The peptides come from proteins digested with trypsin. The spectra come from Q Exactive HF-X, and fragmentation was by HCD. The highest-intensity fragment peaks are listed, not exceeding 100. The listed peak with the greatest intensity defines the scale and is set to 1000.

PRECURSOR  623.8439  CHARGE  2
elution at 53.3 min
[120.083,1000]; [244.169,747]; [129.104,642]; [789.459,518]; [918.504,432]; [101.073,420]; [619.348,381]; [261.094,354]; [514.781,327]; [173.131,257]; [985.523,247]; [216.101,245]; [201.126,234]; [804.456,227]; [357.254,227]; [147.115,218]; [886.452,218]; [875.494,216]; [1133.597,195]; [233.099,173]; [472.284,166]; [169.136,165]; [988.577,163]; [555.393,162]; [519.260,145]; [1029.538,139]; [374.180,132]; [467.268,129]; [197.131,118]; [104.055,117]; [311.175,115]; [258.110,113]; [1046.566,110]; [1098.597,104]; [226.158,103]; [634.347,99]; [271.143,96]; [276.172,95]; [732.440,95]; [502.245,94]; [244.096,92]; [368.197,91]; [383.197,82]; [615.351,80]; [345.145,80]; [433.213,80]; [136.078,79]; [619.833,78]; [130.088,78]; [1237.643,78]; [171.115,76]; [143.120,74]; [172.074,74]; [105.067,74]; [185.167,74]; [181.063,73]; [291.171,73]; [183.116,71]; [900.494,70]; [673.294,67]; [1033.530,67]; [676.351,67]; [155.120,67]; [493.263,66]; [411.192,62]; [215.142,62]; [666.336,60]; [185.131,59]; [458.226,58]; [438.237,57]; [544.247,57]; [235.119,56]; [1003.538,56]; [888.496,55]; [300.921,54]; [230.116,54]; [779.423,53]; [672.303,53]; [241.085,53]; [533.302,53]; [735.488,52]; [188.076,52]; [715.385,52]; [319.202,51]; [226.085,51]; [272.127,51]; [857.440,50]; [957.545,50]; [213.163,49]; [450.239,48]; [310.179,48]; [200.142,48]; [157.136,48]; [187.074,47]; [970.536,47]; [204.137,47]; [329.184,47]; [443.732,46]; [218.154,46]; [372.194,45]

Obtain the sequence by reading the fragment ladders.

The neutral mass of the precursor (m/z 623.8439, 2+) is 1245.673 Da.

y ions, from the C-terminus, starting at water plus a proton (19.018):
y1 147.115: +128.097 = K
y2 244.169: +97.054 = P
y3 357.254: +113.085 = L/I
y4 472.284: +115.030 = D
y5 619.348: +147.064 = F
y6 732.440: +113.092 = L/I
y7 789.459: +57.019 = G
y8 918.504: +129.045 = E
y9 1046.566: +128.062 = Q
y10 1133.597: +87.031 = S
From: last y ion; to: whole peptide (MH+); difference: 113.08 = L/I

With a proton (1.007) as the starting point, the b ladder from the N-terminus reads:
b2 201.126: +200.119 = a gap (could be L/I + S, or T + V, in either order)
b3 329.184: +128.058 = Q
b4 458.226: +129.042 = E

The sequence assigned to this spectrum is LSQEGLFDLPK, and its computed mass is 1245.661 Da. Note that the steps do not separate L from I.

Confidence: firm
Peak labels:
101.073: Q immonium
120.083: F immonium
129.104: y1-H2O
130.088: y1-NH3
143.120: internal GL-CO
147.115: y1
171.115: internal GL
173.131: a2
183.116: b2-H2O
187.074: internal EG
201.126: b2
216.101: internal SQ
226.158: y2-H2O
230.116: internal QE-CO
244.169: y2
258.110: internal QE
310.179: y5++
311.175: b3-H2O
329.184: b3
345.145: internal SQE
357.254: y3
433.213: internal GLFD
458.226: b4
472.284: y4
514.781: y9-H2O++
619.348: y5
732.440: y6
789.459: y7
900.494: y8-H2O
918.504: y8
1029.538: y9-NH3
1046.566: y9
1133.597: y10